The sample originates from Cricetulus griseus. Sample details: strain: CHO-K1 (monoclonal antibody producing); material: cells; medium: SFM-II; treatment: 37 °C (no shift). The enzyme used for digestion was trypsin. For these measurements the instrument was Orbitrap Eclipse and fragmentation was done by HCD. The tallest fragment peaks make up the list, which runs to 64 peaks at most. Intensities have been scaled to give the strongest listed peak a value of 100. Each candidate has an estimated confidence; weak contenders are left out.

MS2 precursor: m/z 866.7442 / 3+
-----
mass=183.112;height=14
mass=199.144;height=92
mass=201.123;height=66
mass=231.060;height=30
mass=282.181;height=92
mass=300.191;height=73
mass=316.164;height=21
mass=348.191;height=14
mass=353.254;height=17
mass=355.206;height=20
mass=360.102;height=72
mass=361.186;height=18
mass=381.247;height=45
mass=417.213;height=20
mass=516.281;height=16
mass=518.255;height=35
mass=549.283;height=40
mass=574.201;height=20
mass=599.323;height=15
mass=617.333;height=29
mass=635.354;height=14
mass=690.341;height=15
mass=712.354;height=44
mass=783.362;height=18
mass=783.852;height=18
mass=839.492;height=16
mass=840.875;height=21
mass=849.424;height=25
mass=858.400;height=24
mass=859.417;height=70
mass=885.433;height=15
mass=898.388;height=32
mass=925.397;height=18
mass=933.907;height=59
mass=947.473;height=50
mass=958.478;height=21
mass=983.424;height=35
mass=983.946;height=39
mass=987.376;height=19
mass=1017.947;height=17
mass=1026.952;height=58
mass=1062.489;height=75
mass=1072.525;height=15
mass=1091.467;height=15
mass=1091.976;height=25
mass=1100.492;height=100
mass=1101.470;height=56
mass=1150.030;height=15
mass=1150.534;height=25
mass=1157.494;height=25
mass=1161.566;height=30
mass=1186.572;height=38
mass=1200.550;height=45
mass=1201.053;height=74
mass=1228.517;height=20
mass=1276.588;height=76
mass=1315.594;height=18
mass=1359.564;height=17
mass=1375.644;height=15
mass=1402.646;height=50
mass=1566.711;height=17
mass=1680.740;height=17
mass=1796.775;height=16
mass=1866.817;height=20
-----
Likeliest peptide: VVTVFSVADDYSENNVFYGHHAK
Certainty: 99%
Next best: none
PTMs: none
Chemical formula: C118H168N30O37
Intensity explained: 61%
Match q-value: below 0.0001
Neutral mass: 2597.211 Da
Order not shown by the fragments: G19-H20, H21-K23
Marked peaks:
- y(3), 355.206
- y(5), 549.283
- y(6), 712.354
- y(7), 859.417
- y(8), 958.478
- y(9), 1072.525
- y(10), 1186.572
- y(11), 1315.594
- y(12), 1402.646
- y(13)++, 783.362
- y(14), 1680.740
- y(14)++, 840.875
- y(15)++, 898.388
- y(16), 1866.817
- y(16)++, 933.907
- y(17)++, 983.424
- y(18)++, 1026.952
- y(19)++, 1100.492
- y(20)++, 1150.030
- y(21)++, 1200.550
- b(2), 199.144
- b(3), 300.191
- y(2)-NH3, 201.123
- y(16)-NH3++, 925.397
- y(18)-H2O++, 1017.947
- y(19)-H2O++, 1091.467
- y(19)-NH3++, 1091.976
- b(3)-H2O, 282.181
- b(4)-H2O, 381.247
- int DD, 231.060
- int TVF, 348.191
- int NVF, 361.186
- y(20)++ M+1, 1150.534
- y(21)++ M+1, 1201.053